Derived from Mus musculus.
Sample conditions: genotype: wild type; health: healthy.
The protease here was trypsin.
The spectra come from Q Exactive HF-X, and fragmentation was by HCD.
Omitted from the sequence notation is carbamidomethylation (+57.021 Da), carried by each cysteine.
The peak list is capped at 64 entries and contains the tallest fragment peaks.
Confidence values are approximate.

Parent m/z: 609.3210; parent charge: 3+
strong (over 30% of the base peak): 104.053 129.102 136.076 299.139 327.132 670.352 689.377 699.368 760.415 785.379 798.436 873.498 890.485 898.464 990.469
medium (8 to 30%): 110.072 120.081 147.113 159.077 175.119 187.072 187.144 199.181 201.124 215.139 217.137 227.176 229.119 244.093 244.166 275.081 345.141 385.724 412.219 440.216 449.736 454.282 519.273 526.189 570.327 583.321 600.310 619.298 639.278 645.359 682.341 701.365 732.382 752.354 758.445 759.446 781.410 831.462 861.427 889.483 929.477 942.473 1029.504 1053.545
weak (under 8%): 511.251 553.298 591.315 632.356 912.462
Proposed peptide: DLKLNN[+0.9840]VMLNSEGHIK [40%]; or DLKLN[+0.9840]NVMLNSEGHIK [30%]; or DLKLNNVMLN[+0.9840]SEGHIK [25%]
Localization is not certain.
Protein's organism: Mus musculus; Measured neutral mass: 1824.941 Da
Fragment assignments for the first candidate:
  104.053 imm M
  110.072 imm H
  129.102 y1-H2O
  147.113 y1
  201.124 a2
  229.119 b2
  454.282 y4
  583.321 y5
  670.352 y6
  682.341 b6-NH3
  699.368 b6
  781.410 b7-NH3
  798.436 b7
  929.477 b8